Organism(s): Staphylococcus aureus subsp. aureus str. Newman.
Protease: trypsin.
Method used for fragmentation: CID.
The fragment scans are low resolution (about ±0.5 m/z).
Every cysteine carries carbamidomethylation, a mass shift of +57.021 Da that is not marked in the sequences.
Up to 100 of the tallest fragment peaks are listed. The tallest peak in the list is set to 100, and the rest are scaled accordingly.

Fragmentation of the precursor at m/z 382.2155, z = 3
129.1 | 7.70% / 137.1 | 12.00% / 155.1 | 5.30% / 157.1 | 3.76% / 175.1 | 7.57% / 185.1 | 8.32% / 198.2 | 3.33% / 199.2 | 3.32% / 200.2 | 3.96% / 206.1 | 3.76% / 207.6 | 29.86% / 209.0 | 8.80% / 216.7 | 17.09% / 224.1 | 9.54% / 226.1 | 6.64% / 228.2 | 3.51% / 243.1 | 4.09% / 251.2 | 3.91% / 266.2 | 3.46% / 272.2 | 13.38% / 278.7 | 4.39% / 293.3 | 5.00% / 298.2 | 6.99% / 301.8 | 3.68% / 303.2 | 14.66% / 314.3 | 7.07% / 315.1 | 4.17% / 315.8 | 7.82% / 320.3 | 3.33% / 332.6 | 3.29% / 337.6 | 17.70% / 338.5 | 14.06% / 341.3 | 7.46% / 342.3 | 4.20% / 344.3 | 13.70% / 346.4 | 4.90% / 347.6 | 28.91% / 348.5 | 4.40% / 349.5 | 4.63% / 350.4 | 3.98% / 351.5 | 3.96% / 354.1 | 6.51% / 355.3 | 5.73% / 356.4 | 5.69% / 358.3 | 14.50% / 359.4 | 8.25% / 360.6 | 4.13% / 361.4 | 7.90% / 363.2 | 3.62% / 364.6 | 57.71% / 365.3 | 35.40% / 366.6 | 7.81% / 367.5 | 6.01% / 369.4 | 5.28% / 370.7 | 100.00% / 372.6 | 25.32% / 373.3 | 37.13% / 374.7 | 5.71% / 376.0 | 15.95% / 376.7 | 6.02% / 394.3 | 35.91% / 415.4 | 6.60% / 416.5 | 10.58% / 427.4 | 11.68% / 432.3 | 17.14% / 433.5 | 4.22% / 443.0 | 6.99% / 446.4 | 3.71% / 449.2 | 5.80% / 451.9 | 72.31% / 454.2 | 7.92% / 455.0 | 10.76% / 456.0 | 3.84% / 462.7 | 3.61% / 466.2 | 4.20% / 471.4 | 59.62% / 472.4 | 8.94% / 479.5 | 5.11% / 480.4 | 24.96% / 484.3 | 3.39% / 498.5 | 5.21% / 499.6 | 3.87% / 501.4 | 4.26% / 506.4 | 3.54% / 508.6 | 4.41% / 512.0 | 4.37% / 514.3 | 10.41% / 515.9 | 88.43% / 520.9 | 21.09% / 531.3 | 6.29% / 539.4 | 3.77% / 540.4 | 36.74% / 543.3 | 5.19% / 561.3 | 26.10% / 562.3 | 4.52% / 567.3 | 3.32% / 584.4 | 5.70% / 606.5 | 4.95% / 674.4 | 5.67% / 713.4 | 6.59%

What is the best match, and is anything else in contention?
- NKDILEEKR (99%)

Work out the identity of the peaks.
515.9 [y8 2+]; 451.9 [y7 2+]; 471.4 [b4]; 394.3 [y6 2+]; 561.3 [y4]; 432.3 [y3]; 216.7 [y3 2+]; 303.2 [y2]; 358.3 [b3]; 344.3 [y8 3+]; 272.2 [y4-H2O 2+]; 472.4 [b4 M+1]; 175.1 [y1]; 713.4 [b6]; 584.4 [b5]; 674.4 [y5]; 562.3 [y4 M+1]; 433.5 [y3 M+1]; 243.1 [b2]

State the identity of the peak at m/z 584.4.
For m/z 584.4, the assignment is b5: the first 5 residues (NKDIL), charge 1+.

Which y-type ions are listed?
y1, y2, y3, y4, y5, y6, y7 and y8.